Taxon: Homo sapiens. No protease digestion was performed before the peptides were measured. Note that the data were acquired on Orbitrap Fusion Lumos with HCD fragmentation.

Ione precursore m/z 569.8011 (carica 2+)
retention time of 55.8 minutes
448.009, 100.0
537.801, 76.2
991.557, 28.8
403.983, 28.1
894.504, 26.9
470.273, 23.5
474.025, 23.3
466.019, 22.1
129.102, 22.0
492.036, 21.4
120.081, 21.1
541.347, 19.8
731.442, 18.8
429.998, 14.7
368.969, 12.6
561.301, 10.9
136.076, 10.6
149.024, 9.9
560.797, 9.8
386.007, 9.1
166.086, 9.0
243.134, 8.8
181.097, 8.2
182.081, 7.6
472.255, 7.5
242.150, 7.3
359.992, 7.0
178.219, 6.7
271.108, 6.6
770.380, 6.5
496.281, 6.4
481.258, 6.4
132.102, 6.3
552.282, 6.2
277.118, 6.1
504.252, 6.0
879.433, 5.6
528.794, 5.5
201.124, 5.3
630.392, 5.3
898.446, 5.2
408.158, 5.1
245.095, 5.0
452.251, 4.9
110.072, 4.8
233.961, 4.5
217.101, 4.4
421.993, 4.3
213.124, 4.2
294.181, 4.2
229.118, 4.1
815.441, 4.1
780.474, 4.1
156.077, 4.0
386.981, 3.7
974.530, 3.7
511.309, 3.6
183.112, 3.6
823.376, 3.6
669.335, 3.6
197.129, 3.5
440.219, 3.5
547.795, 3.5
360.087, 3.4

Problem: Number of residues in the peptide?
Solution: Its length is 9 residues.

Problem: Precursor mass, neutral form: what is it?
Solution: Applying (m/z − 1.00728) × 2 yields 1137.588 Da.

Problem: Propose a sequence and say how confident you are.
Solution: M[Oxidation]PYTRLTQL (almost certain)

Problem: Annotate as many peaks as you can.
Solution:
132.102 → y1
630.392 → y5
731.442 → y6
894.504 → y7
991.557 → y8
496.281 → y8^2+
245.095 → b2
408.158 → b3
879.433 → b7
440.219 → b7^2+
504.252 → b8^2+
242.150 → y2-H2O
243.134 → y2-NH3
974.530 → y8-NH3
181.097 → b2-CH4SO
815.441 → b7-CH4SO
217.101 → a2
537.801 → prec-CH4SO^2+
560.797 → prec-H2O^2+
136.076 → imm Y
561.301 → prec-H2O^2+ M+1

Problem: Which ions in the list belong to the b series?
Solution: b2, b3, b7 and b8.

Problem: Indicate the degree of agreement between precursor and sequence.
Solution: The calculated m/z equals 569.7999; accordingly, the error equals +2.1 ppm.

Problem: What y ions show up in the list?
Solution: y1, y5, y6, y7 and y8.